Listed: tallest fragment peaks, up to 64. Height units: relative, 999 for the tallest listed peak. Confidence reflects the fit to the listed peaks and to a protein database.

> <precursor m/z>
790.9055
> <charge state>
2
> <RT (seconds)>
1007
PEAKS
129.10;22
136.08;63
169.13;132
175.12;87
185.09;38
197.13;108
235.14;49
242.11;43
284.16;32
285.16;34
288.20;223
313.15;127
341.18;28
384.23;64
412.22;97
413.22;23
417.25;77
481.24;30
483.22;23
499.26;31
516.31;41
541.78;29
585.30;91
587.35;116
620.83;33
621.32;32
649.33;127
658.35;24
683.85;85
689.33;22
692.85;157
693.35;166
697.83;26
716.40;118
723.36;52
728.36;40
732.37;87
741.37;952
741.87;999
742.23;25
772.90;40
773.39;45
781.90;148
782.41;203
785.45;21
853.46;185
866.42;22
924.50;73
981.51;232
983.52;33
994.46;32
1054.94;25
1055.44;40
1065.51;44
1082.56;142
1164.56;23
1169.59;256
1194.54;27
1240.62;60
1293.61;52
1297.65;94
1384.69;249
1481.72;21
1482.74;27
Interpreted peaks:
a2 169.13
y1 175.12
int(PS) 185.09
b2 197.13
int(PSG) 242.11
b3 284.16
y2 288.20
int(PSGA) 313.15
b4 341.18
a5 384.23
b5 412.22
y3 417.25
b6-H2O 481.24
b6 499.26
y4 516.31
y10^2 541.78
y11^2 585.30
y5 587.35
y12^2 620.83
y13^2 649.33
y14-H2O^2 683.85
y14^2 692.85
y14^2 isotope 693.35
y6 716.40
b9 728.36
y15-H2O^2 732.37
y15^2 741.37
y15^2 isotope 741.87
prec-H2O^2 781.90
prec-H2O^2 isotope 782.41
y7 853.46
y8 924.50
y9 981.51
b11 994.46
b12 1065.51
y10 1082.56
b13 1164.56
y11 1169.59
y12 1240.62
b14 1293.61
y13 1297.65
y14 1384.69
Candidates, best first:
  VPSGASTGAHEAVELR | 0.99
Formula: C66H109N21O24; Calculated monoisotopic mass: 1579.7954 Da; Intensity explained: 90%; Backbone bonds with an ion: 15 of 15; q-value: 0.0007; Order taken from the database: none

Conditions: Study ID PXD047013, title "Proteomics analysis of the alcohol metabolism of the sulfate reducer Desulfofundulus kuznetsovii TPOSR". The analysed material came from Desulfofundulus sp. TPOSR. Conditions of this sample: strain: TPOSR (DSM 110707); genome: GCF_011393055.1; material: cells; treatment: lactate (20 mM) as electron donor; time: mid-exponential phase. Digestion: trypsin. How were the spectra acquired? On Orbitrap Exploris 480, using HCD.